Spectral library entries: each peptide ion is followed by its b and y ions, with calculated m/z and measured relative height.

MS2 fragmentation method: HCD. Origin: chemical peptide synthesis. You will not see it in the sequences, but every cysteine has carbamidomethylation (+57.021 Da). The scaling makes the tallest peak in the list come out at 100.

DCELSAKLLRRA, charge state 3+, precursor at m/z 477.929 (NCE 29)
276.065 ... 14.0 = b2
378.764 ... 1.0 = y6^2
405.107 ... 6.0 = b3
414.282 ... 4.0 = y7^2
457.798 ... 31.0 = y8^2
514.340 ... 52.0 = y9^2
515.341 ... 4.0 = y4
578.862 ... 100.0 = y10^2
658.877 ... 5.0 = y11^2

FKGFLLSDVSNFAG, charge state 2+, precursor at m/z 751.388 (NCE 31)
147.076 ... 37.0 = y2
276.171 ... 26.0 = b2
294.145 ... 30.0 = y3
333.192 ... 5.0 = b3
408.188 ... 4.0 = y4
454.747 ... 12.0 = b8^2
480.261 ... 11.0 = b4
495.220 ... 4.0 = y5
504.282 ... 3.0 = b9^2
547.798 ... 6.0 = b10^2
593.345 ... 34.0 = b5
604.819 ... 25.0 = b11^2
706.429 ... 51.0 = b6
793.461 ... 20.0 = b7
908.488 ... 44.0 = b8
1007.556 ... 37.0 = b9
1094.588 ... 28.0 = b10
1208.631 ... 100.0 = b11
1226.605 ... 4.0 = y12
1355.699 ... 14.0 = b12

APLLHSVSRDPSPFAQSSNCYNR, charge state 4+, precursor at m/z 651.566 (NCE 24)
169.097 ... 4.0 = b2
175.119 ... 6.0 = y1
282.181 ... 4.0 = b3
289.162 ... 12.0 = y2
306.632 ... 7.0 = y4^2
363.653 ... 8.0 = y5^2
395.265 ... 5.0 = b4
407.169 ... 9.0 = y6^2
420.895 ... 1.0 = b12^3
450.685 ... 14.0 = y7^2
452.225 ... 30.0 = y3
453.246 ... 7.0 = b13^3
502.268 ... 13.0 = b14^3
514.714 ... 9.0 = y8^2
525.947 ... 24.0 = b15^3
532.324 ... 3.0 = b5
538.796 ... 5.0 = b10^2
550.233 ... 3.0 = y9^2
568.634 ... 11.0 = b16^3
587.322 ... 2.0 = b11^2
597.644 ... 13.0 = b17^3
612.256 ... 36.0 = y4
619.356 ... 2.0 = b6
630.838 ... 41.0 = b12^2
664.669 ... 2.0 = b19^3
672.294 ... 1.0 = y11^2
679.365 ... 3.0 = b13^2
718.013 ... 9.0 = b20^3
718.425 ... 1.0 = b7
726.299 ... 47.0 = y5
737.000 ... 1.0 = y19^3
752.899 ... 100.0 = b14^2
788.418 ... 87.0 = b15^2
813.331 ... 36.0 = y6
852.447 ... 48.0 = b16^2
895.963 ... 13.0 = b17^2
900.363 ... 53.0 = y7
939.479 ... 6.0 = b18^2
996.500 ... 5.0 = b19^2
1028.421 ... 10.0 = y8
1076.585 ... 2.0 = b10
1099.458 ... 3.0 = y9
1260.670 ... 2.0 = b12

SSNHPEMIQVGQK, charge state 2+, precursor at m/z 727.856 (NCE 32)
147.113 ... 17.1 = y1
275.171 ... 5.3 = y2
332.193 ... 30.3 = y3
426.173 ... 40.8 = b4
431.261 ... 17.1 = y4
512.729 ... 5.3 = b9^2
515.273 ... 6.6 = y9^2
559.320 ... 6.6 = y5
583.803 ... 13.2 = y10^2
640.824 ... 5.3 = y11^2
652.269 ... 5.3 = b6
672.404 ... 5.3 = y6
783.309 ... 11.8 = b7
803.444 ... 6.6 = y7
896.393 ... 19.7 = b8
932.487 ... 10.5 = y8
1024.452 ... 23.7 = b9
1029.540 ... 100.0 = y9
1123.520 ... 9.2 = b10
1180.542 ... 10.5 = b11
1308.600 ... 6.6 = b12